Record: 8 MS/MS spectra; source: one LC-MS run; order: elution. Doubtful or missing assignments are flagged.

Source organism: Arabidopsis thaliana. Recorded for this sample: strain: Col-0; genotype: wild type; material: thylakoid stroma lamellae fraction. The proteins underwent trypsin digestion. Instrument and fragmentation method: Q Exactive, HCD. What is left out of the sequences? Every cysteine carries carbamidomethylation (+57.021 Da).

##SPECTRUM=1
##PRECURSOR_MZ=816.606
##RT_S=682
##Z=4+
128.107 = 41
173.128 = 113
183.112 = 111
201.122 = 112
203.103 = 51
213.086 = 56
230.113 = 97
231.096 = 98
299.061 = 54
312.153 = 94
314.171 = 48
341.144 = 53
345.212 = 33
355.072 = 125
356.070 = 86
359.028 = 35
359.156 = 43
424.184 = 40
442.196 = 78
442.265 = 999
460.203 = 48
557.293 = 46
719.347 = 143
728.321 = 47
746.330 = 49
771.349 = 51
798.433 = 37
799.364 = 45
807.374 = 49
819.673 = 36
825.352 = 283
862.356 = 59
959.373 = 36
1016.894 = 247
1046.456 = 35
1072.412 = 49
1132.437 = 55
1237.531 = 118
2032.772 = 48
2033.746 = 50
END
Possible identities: {"VTETQTEPEGNDDEDNKEGKESSADDPPTK selected as M+1": "possible, 60%"}
Ion assignments:
a2	173.13
b2-H2O	183.11
b2	201.12
TE-CO internal	203.10
DP internal	213.09
TQ internal	230.11
TE internal	231.10
b3-H2O	312.15
ETQ-H2O internal	341.14
y3	345.21
ETQ internal	359.16
y4	442.27
TETQ internal	460.20
y5	557.29
b7-H2O	771.35
y23+++	825.35
y10	1046.46
y23++	1237.53

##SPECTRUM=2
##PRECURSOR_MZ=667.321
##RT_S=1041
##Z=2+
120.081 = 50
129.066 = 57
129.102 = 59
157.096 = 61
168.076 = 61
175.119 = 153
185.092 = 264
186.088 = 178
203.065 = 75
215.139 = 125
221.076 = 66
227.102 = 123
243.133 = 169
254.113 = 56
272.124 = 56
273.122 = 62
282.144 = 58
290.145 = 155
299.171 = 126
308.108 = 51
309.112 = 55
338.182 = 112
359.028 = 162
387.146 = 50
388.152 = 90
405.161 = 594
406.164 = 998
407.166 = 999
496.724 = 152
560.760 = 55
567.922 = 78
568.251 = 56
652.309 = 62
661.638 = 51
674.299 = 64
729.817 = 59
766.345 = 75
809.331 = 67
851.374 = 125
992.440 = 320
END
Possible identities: {"EIVPENP(+15.99)NSYR": "likely, 70%"}
Ion assignments:
y1	175.12
a2	215.14
b2	243.13
y2	338.18
y8++	496.72
y5	652.31
y6	766.35
y8	992.44

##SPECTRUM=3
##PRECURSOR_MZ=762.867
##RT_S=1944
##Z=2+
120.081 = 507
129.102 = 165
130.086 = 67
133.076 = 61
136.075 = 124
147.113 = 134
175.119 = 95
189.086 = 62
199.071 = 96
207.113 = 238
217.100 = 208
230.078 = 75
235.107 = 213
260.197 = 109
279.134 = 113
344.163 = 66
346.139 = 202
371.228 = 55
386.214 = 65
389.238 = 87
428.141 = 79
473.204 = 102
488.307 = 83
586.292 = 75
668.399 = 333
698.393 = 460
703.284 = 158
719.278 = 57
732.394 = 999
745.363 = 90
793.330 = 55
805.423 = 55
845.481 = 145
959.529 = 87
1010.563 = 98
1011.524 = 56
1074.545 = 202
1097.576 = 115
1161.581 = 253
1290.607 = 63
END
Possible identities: {"FSESN(+0.98)NIPM(+15.99)VELK": "likely, 80%", "FSESN(+0.98)NIP(+15.99)MVELK": "unlikely, 10%", "FSESNN(+0.98)IPM(+15.99)VELK": "unlikely, 5%"}
Ion assignments for the leading candidate:
Imm-F	120.08
y1-H2O	129.10
y1-NH3	130.09
y1	147.11
a2	207.11
b2-H2O	217.10
N(+0.98)N internal	230.08
b2	235.11
y2	260.20
PM(+15.99)V internal	344.16
b3-H2O	346.14
y3-H2O	371.23
y3	389.24
PM(+15.99)VE internal	473.20
y4	488.31
PM(+15.99)VEL internal	586.29
y6-CH4SO	668.40
y6	732.39
b7	793.33
y7	845.48
y8	959.53
y9	1074.55
y10-CH4SO	1097.58
y10	1161.58
y11	1290.61

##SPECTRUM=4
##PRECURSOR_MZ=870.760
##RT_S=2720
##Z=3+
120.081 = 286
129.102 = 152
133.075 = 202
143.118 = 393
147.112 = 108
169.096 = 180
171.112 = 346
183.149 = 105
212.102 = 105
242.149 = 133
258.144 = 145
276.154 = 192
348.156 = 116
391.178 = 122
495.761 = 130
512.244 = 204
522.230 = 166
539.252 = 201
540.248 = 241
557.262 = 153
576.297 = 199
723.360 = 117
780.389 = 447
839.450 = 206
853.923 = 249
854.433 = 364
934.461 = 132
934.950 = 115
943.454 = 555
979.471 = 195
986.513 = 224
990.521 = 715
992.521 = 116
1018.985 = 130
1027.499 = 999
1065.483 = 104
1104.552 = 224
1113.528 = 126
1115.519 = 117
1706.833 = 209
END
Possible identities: no peptide assigned

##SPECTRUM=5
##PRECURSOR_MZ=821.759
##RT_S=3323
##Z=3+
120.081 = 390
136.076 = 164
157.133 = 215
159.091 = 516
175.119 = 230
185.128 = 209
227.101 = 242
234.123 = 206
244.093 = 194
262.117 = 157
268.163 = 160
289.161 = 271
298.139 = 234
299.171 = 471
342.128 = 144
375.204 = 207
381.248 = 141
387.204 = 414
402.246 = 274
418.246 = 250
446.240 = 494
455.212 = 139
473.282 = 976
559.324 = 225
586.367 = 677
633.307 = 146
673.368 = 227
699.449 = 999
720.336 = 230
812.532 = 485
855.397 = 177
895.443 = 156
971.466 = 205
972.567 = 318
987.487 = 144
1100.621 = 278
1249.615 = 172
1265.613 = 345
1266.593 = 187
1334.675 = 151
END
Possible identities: {"ALNFINPDELSM(+15.99)QCILIALNR selected as M+2": "confident, 98%"}
Ion assignments:
Imm-F	120.08
a2	157.13
y1	175.12
b2	185.13
NF-CO internal	234.12
NF internal	262.12
y2	289.16
b3	299.17
PDE internal	342.13
LNF internal	375.20
CIL internal	387.20
y3	402.25
a4	418.25
b4	446.24
PDEL internal	455.21
y4	473.28
b5	559.32
y5	586.37
b6	673.37
y6	699.45
y7	812.53
y8	972.57
y9	1100.62

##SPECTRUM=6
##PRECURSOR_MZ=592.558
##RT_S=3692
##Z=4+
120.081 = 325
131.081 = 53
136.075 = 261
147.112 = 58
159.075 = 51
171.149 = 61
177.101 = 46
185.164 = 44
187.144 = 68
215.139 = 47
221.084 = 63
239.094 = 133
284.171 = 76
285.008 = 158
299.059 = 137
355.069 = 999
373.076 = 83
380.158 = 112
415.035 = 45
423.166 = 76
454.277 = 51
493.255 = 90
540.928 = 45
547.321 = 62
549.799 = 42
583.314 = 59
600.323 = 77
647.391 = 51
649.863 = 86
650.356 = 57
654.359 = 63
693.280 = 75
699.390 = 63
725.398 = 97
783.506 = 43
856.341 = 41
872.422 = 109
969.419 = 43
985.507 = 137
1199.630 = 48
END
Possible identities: {"ASGFSNEYIVVTILM(+15.99)AAEGIHK selected as M+1": "confident, 99%"}
Ion assignments:
Imm-F	120.08
a2	131.08
Imm-Y	136.08
y1	147.11
b2	159.08
TI-CO internal	187.14
TI internal	215.14
y2	284.17
y4	454.28
y9++	493.26
y10++	549.80
y5	583.31
y11++	600.32
y12++	649.86
y6	654.36
b7	693.28
y13++	699.39
y7	725.40
b8	856.34
y8	872.42
b9	969.42
y9	985.51
y11	1199.63

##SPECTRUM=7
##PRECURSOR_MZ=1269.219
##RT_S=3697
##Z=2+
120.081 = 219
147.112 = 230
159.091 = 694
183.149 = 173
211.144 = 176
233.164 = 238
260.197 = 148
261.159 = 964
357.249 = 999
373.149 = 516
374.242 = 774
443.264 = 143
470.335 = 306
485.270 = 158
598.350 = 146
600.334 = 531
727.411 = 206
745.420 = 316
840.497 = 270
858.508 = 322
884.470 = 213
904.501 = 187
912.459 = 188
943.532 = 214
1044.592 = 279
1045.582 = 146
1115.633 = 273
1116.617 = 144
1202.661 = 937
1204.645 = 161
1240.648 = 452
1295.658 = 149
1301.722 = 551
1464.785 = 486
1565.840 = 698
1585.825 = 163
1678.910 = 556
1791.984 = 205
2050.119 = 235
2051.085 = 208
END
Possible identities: {"FLILGGGSLLTYVSATSTGEVLPIK selected as M+1": "confident, 99%"}
Ion assignments:
Imm-F	120.08
y1	147.11
LP-CO internal	183.15
LP internal	211.14
a2	233.16
y2	260.20
b2	261.16
y3	357.25
b3	374.24
y4	470.34
b8-H2O	727.41
b8	745.42
b9-H2O	840.50
b9	858.51
y9	943.53
y10	1044.59
y11	1115.63
y12	1202.66
y13	1301.72
y14	1464.79
y15	1565.84
y16	1678.91
y17	1791.98
y21	2050.12

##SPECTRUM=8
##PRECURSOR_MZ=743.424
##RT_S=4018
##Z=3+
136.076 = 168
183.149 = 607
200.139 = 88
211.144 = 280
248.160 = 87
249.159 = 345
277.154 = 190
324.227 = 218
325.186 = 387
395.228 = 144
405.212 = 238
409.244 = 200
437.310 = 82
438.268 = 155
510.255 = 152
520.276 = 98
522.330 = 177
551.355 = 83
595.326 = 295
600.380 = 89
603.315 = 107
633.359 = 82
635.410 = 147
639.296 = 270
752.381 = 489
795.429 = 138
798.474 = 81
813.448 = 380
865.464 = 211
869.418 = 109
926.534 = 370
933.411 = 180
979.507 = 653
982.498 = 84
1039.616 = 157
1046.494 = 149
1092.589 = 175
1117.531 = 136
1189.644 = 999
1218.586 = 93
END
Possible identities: {"YIQPTPILLPINILEDFTK": "confident, 99%"}
Ion assignments:
Imm-Y	136.08
PI-CO internal	183.15
PI internal	211.14
y2	248.16
a2	249.16
b2	277.15
PIL internal	324.23
PIN internal	325.19
y3	395.23
b3	405.21
PTPI internal	409.24
PILL internal	437.31
LPIN internal	438.27
y4	510.26
PTPIL internal	522.33
PINIL internal	551.36
y10++	595.33
b5	603.32
PTPILL internal	635.41
y5	639.30
y6	752.38
b7	813.45
y7	865.46
b8	926.53
y8	979.51
b9	1039.62
y9	1092.59
y10	1189.64